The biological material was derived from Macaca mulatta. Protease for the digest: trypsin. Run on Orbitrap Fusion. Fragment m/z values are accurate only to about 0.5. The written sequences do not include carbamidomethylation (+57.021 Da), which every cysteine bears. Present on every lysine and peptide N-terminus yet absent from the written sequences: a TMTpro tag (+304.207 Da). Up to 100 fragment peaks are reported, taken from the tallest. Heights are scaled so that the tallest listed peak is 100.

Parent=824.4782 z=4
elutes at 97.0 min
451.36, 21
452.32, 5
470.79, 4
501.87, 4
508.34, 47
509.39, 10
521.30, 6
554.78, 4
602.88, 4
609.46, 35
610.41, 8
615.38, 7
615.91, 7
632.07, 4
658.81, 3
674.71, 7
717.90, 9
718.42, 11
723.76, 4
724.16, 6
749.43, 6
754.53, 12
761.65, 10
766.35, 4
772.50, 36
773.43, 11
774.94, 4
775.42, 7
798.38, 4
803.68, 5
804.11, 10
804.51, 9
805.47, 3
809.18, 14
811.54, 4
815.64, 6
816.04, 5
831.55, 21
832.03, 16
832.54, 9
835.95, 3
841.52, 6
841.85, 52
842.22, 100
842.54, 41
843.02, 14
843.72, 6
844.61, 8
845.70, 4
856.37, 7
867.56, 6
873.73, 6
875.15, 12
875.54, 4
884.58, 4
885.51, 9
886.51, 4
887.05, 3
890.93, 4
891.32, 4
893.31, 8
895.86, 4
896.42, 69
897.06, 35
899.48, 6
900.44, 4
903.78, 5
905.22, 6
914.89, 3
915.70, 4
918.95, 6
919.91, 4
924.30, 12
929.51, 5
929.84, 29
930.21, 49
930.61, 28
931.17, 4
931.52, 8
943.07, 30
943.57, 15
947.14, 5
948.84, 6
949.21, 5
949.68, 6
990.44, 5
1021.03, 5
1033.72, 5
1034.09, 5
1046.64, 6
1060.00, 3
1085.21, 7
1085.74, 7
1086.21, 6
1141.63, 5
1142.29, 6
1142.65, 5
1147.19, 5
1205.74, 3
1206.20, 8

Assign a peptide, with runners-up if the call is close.
KTAALQNVNISGSFELQLYTGK [99%]

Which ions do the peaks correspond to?
m/z 451.36: y1
m/z 452.32: y1 isotope
m/z 508.34: y2
m/z 509.39: y2 isotope
m/z 609.46: y3
m/z 610.41: y3 isotope
m/z 718.42: b8^2+
m/z 754.53: y4-18
m/z 772.50: y4
m/z 773.43: y4 isotope
m/z 831.55: b10^2+
m/z 875.15: b11^2+
m/z 885.51: y5
m/z 886.51: y5 isotope

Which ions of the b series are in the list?
b8, b10 and b11.

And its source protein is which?
Protein-glutamine gamma-glutamyltransferase 4 (TGM4, A0A5F8AHV0), residues 497 to 518; the same sequence is also encoded elsewhere (other genes: 1).

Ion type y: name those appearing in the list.
y1, y2, y3, y4 and y5.